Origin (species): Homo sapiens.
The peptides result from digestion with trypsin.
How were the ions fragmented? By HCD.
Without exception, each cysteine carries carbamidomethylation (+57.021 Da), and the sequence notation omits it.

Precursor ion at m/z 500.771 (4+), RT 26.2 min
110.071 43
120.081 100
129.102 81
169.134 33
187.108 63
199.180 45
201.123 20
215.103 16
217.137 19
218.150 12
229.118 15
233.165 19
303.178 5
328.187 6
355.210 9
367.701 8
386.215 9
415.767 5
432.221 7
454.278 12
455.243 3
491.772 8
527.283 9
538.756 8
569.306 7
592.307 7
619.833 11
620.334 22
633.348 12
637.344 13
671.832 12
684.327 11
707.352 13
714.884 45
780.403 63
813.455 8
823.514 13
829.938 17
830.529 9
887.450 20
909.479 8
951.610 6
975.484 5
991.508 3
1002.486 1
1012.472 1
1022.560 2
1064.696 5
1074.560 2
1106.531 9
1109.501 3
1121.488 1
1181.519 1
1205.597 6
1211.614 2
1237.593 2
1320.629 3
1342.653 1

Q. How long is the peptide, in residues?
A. A total of 17 residues.

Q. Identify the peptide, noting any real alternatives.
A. ILDVMYSRLPKDDVHAK (0.99)

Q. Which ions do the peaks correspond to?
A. H immonium (110.07) | y1-H2O (129.10) | a2 (199.18) | y2-NH3 (201.12) | y2 (218.15) | LDV internal (328.19) | y3 (355.21) | y4 (454.28) | y8^2 (455.24) | y5 (569.31) | y11^2 (633.35) | y6 (684.33) | y12^2 (714.88) | y13^2 (780.40) | y14^2 (829.94) | y15^2 (887.45) | y8 (909.48) | y9 (1022.56) | b9-NH3 (1074.56)

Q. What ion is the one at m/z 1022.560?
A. The peak at m/z 1022.560 belongs to y9, i.e. the last 9 residues (LPKDDVHAK), charge 1+.

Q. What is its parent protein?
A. DNA-dependent protein kinase catalytic subunit (PRKDC, P78527), residues 1876 to 1892.

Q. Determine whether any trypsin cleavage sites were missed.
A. Cleavage did not occur after R8 and K11; the total is 2.

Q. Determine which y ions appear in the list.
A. y2, y3, y4, y5, y6, y8, y9, y11, y12, y13, y14 and y15.